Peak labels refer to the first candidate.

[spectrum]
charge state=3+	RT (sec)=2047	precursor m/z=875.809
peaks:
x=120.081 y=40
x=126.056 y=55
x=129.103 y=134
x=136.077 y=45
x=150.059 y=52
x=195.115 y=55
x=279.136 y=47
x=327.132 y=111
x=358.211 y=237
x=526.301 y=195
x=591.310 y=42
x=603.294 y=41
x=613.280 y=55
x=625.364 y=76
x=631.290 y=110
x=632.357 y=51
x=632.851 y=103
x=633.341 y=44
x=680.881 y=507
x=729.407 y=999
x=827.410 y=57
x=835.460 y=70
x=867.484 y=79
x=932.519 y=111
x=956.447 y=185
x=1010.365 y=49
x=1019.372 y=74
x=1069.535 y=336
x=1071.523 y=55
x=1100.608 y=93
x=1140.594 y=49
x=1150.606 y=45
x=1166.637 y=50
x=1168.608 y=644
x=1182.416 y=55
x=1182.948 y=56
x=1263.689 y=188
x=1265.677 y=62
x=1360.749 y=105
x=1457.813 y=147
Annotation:
| m/z | ion |
|---|---|
| 358.211 | y3 +PNK |
| 526.301 | y5 +PA |
| 625.364 | y6 +V |
| 867.484 | y8 +IE |
| 1166.637 | y11 +GLE |
| 1263.689 | y12 +P |
| 632.357 | y12^2 |
| 1360.749 | y13 +P |
| 680.881 | y13^2 |
| 1457.813 | y14 +P |
| 729.407 | y14^2 |
| 631.290 | b6 |
| 827.410 | b8 +PV |
| 956.447 | b9 +E |
| 1069.535 | b10 +I |
| 1168.608 | b11 +V |
| 1265.677 | b12 +P |
| 633.341 | b12^2 |
| 129.103 | y1-H2O |
| 613.280 | b6-H2O |
| 1150.606 | b11-H2O |
| 603.294 | a6 |
| 195.115 | int. PP |
| 136.077 | Imm-Y |
Plausible peptides:
1. SVGYSHPVEIVPPPGLEIEVPAPNK, 99%
Modifications: none | Molecular formula: C121H189N29O36 | Explained intensity: 81% | Bonds covered: 12 of 24 | Protein match: Large ribosomal subunit protein uL6 (rplF, A0A1M6G997) | Residues: 107-131 | Cleavage: one end was not made by the enzyme

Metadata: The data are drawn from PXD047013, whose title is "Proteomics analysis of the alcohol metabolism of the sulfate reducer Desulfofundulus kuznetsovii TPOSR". The biological material was derived from Desulfofundulus sp. TPOSR. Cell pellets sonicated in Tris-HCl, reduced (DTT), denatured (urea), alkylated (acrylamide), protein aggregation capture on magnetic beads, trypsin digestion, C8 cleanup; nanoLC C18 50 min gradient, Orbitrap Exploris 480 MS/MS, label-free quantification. Recorded for this sample: strain: TPOSR (DSM 110707); genome: GCF_011393055.1; material: cells; time: mid-exponential phase. Enzymatic digestion was performed using trypsin. Peptides were fragmented with HCD and the spectra were recorded on Orbitrap Exploris 480.